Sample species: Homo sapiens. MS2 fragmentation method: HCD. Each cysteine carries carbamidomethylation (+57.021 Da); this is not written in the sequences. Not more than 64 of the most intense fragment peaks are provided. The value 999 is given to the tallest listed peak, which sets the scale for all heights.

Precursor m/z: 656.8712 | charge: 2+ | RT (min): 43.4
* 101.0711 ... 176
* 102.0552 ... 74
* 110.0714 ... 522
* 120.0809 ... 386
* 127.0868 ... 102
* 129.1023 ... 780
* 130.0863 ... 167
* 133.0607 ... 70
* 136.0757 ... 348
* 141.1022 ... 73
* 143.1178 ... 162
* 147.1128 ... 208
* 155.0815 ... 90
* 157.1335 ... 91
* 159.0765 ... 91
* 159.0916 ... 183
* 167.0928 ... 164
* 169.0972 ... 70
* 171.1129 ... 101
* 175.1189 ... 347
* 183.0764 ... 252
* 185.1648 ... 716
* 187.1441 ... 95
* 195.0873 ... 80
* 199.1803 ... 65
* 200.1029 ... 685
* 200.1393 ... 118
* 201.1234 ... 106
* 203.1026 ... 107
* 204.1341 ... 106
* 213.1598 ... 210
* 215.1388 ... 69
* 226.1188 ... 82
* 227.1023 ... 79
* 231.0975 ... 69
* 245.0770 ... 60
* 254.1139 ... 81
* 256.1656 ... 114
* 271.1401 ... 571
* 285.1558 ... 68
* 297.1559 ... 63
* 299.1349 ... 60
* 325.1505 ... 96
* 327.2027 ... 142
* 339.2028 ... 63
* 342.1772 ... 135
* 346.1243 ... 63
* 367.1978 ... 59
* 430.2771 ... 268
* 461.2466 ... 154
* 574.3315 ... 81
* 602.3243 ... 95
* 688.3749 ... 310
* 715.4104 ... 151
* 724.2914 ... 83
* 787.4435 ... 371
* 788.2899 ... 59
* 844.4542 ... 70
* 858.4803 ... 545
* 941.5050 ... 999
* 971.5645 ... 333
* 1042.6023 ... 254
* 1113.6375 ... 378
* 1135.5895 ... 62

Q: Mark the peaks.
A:
y5: 461.2466
y6: 574.3315
y7: 688.3749
y8: 787.4435
y9: 858.4803
y10: 971.5645
y11: 1042.6023
y12: 1113.6375
b2: 200.1029
b3: 271.1401
b4: 342.1772
b2-NH3: 183.0764
b3-NH3: 254.1139
b4-NH3: 325.1505
internal AAL: 256.1656
internal AVN: 285.1558
internal VNI: 327.2027
imm Q: 101.0711

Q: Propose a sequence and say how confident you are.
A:
* AQAALAVNISAARG | 99%

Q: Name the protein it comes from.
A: T-complex protein 1 subunit zeta (CCT6A, P40227), residues 16 to 29.

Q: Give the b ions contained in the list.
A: b2, b3 and b4.